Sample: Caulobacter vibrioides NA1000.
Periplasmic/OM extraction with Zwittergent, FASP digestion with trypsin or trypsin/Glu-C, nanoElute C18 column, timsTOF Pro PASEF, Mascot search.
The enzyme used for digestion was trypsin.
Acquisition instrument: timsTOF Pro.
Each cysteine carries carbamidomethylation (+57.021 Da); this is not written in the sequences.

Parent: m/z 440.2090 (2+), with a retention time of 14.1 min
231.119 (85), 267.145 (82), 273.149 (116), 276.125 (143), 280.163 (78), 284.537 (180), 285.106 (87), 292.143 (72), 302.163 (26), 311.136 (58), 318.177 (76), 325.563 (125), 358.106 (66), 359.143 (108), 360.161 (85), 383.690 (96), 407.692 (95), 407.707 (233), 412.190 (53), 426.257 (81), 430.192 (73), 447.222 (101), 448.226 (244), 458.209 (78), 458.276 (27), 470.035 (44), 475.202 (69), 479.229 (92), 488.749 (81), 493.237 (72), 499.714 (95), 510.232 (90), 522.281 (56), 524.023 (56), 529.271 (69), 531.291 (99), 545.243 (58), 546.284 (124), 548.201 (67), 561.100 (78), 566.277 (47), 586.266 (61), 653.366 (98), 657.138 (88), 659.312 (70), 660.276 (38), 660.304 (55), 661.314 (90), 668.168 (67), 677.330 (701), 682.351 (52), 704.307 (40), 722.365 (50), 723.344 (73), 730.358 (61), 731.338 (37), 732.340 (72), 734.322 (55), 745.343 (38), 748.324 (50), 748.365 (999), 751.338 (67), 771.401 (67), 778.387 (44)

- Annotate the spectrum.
  318.177	y3
447.222	y4
546.284	y5
677.330	y6
748.365	y7
430.192	y4-NH3
659.312	y6-H2O
660.304	y6-NH3
730.358	y7-H2O
731.338	y7-NH3
360.161	int. MVE

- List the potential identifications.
  * MAMVENGK: 0.99

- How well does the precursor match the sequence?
  The calculated value is m/z 440.2068, and the resulting error is +5.0 ppm.

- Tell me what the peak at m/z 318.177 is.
  What appears at m/z 318.177 is y3, namely the last 3 residues (NGK), charge 1+.

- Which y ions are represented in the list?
  y3, y4, y5, y6 and y7.

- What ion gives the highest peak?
  The signal at m/z 748.365 corresponds to y7, namely the last 7 residues (AMVENGK), charge 1+.